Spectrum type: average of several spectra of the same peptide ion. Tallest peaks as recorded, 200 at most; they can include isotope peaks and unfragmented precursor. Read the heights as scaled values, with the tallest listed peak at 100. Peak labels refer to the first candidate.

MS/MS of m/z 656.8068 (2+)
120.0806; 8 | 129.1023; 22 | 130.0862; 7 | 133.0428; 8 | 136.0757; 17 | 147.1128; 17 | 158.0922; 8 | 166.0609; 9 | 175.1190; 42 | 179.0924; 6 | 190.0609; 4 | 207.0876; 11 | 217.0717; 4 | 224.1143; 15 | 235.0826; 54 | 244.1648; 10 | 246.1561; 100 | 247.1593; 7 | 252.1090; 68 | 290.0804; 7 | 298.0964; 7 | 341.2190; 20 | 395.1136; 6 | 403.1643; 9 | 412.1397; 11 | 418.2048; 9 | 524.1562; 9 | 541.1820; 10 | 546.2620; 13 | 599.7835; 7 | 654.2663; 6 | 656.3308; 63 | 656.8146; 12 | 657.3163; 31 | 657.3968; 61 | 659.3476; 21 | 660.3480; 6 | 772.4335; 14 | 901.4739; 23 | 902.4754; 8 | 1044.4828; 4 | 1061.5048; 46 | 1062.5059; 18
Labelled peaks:
- 133.0428: Imm-C(cam)
- 158.0922: y1-17
- 175.1190: y1
- 224.1143: a2
- 235.0826: b2-17
- 246.1561: y2
- 247.1593: y2 isotope
- 252.1090: b2
- 290.0804: int(C(cam)E)
- 298.0964: int(HC(cam))
- 395.1136: b3-17
- 403.1643: int(C(cam)EI)
- 412.1397: b3
- 418.2048: y4
- 524.1562: b4-17
- 541.1820: b4
- 546.2620: y5
- 599.7835: y10^2+
- 654.2663: b5
- 656.8146: precursor^2+
- 659.3476: y6
- 660.3480: y6 isotope
- 772.4335: y7
- 901.4739: y8
- 902.4754: y8 isotope
- 1044.4828: y9-17
- 1061.5048: y9
- 1062.5059: y9 isotope
Ranked matches: {"NHC(cam)EILQGN(deam)AR": "very high"}
Formula: C52H85N19O19S | Intensity explained: 65% | From protein: Soluble pyridine nucleotide transhydrogenase (sthA, P27306) | Position in protein: 108-118

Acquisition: The specimen is from Escherichia coli. Which fragmentation method? HCD.